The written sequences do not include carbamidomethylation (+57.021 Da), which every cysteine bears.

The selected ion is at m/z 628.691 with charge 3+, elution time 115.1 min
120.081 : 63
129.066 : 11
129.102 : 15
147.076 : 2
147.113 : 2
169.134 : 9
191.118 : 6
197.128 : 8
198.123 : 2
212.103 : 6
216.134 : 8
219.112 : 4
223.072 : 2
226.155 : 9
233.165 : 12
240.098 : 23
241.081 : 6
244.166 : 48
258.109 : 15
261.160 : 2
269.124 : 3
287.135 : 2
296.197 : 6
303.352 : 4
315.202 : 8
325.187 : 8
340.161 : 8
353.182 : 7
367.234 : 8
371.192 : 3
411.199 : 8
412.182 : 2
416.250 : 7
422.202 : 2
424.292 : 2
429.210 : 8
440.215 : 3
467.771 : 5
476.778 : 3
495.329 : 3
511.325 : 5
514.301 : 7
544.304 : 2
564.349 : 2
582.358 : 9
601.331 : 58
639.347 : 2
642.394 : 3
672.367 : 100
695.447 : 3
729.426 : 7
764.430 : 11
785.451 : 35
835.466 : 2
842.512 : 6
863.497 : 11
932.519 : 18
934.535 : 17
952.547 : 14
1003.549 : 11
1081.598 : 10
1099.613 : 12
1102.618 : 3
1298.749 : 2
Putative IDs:
  EQISKPVVAFIAGQTAPK, 99%
Modified residues: none; Formula: C86H142N22O25; Theoretical neutral mass: 1883.0516 Da; Source protein: Succinate--CoA ligase [ADP-forming] subunit alpha (sucD, B9L5I5); Residues the ladder does not order: E1-Q2, S4-K5, P6-V7
Peak labels: y1 147.11 | y2 244.17 | y3 315.20 | y4 416.25 | y5 544.30 | y6 601.33 | y7 672.37 | y8 785.45 | y9 932.52 | y10 1003.55 | y11 1102.62 | y13 1298.75 | b2 258.11 | b3 371.19 | b9 952.55 | b9++ 476.78 | b10 1099.61 | y1-H2O 129.10 | y2-H2O 226.16 | b2-H2O 240.10 | b2-NH3 241.08 | b3-H2O 353.18 | b4-H2O 440.22 | b7-H2O 764.43 | b8-H2O 863.50 | b9-H2O 934.54 | b9-H2O++ 467.77 | b10-H2O 1081.60 | internal AG 129.07 | internal PV-CO 169.13 | internal AF-CO 191.12 | internal PV 197.13 | internal SK-H2O 198.12 | internal SK 216.13 | internal AF 219.11 | internal FI-CO 233.17 | internal FI 261.16 | internal GQT-H2O 269.12 | internal GQT 287.14 | internal PVV 296.20 | internal PVVA 367.23 | internal KPVV 424.29 | internal PVVAF 514.30 | F immonium 120.08

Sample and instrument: The material is from Nautilia sp. PV-1. Cells lysed in Laemmli buffer with sonication and urea, SDS-PAGE gel bands trypsin-digested, peptides desalted on a precolumn and separated on a 75 µm nano column; label-free spectral counting on Q Exactive HF with nanoelectrospray. Sample details: strain: PV-1; material: cells; genome: NZ_CP026530. Cleaved with trypsin. The experiment used Q Exactive HF as its mass spectrometer.